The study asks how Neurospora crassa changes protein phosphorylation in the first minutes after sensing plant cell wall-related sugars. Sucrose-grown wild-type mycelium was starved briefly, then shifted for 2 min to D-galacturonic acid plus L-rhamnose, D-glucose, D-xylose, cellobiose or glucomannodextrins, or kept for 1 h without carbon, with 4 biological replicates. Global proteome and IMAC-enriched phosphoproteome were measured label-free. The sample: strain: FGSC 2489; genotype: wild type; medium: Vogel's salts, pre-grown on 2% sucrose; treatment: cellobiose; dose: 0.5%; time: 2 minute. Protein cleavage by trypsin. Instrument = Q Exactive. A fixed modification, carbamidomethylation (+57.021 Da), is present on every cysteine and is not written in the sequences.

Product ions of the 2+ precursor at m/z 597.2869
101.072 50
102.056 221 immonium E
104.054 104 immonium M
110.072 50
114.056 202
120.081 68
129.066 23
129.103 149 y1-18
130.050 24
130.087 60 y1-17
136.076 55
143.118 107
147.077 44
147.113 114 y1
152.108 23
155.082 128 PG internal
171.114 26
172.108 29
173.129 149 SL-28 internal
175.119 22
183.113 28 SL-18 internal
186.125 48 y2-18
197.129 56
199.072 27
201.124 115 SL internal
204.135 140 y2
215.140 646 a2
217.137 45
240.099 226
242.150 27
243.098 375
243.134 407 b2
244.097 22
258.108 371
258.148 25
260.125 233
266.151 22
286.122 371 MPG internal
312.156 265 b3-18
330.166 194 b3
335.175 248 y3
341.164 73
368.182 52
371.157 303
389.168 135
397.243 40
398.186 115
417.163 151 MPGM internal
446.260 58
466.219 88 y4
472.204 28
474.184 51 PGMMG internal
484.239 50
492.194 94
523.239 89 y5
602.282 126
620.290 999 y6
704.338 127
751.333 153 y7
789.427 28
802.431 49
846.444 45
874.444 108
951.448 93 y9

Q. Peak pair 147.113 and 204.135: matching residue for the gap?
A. It works out to 57.022, which fits glycine (G) (residue mass 57.021).

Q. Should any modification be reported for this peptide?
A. None to report.

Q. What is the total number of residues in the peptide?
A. The peptide is 11 residues long.

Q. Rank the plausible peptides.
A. LESLMPGMMGK
Assignment confidence: 99%

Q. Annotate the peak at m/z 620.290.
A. m/z 620.290 is assigned as y6, that is, the last 6 residues (PGMMGK), charge 1+.

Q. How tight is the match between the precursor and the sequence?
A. theoretical_mz=597.2900; error=-5.2 ppm.